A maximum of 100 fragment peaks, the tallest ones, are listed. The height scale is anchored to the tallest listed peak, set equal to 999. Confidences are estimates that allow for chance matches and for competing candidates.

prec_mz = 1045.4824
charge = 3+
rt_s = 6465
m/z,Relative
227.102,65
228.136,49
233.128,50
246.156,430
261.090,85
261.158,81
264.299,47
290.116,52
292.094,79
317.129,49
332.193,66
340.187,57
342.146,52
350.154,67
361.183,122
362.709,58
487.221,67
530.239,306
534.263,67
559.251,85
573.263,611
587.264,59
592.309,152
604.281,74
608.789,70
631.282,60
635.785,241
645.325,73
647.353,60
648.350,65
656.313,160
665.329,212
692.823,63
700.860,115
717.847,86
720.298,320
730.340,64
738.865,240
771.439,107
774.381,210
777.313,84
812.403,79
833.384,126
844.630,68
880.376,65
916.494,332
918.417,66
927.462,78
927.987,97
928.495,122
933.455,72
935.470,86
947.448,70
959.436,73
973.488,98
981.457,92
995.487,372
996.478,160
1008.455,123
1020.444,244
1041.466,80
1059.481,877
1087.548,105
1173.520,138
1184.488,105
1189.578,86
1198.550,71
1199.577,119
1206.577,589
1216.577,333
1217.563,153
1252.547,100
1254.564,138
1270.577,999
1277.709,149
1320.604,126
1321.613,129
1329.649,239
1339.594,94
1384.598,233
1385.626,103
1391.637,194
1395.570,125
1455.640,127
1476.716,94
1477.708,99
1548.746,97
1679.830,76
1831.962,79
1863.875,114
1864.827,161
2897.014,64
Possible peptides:
- EMVQSMAKDPVIFAMANPNPEIM[+15.9949]PDDAR isolated at M+1	80%
- other	20%
Neutral mass: 3133.425 Da (M+1 peak)
Fragment annotation: 227.10 is int. PE | 228.14 is int. VQ | 246.16 is y2 | 261.09 is b2 | 261.16 is int. IF | 290.12 is int. SMA | 317.13 is int. MAN | 340.19 is int. PEI | 342.15 is b3-H2O | 350.15 is int. FAM | 361.18 is y3 | 487.22 is int. PEIM[+15.9949] | 530.24 is y9++ | 559.25 is b10++ | 573.26 is y5 | 587.26 is y10++ | 608.79 is b11++ | 635.79 is y11++ | 656.31 is b12-H2O++ | 665.33 is b12++ | 692.82 is y12++ | 720.30 is y6 | 730.34 is b13-NH3++ | 738.87 is b13++ | 774.38 is b14++ | 777.31 is b7 | 833.38 is y7 | 959.44 is y17++ | 1020.44 is b9 | 1041.47 is y9-H2O | 1059.48 is y9 | 1173.52 is y10 | 1198.55 is b11-H2O | 1206.58 is y11-CH4SO | 1216.58 is b11 | 1252.55 is y11-H2O | 1270.58 is y11 | 1320.60 is b24-H2O++ | 1329.65 is b12 | 1384.60 is y12 | 1455.64 is y13 | 1476.72 is b13 | 1477.71 is b13 iso1 | 1863.88 is b17

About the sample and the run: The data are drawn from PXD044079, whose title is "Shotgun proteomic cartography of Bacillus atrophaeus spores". The sample was prepared from Bacillus atrophaeus ATCC 9372. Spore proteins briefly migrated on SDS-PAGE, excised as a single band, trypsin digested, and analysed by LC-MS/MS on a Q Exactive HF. Recorded for this sample: strain: ATCC 9372; material: spores; extract: SDS-PAGE single band, trypsin digest. The digest was prepared with trypsin. Instrument of acquisition: Q Exactive HF.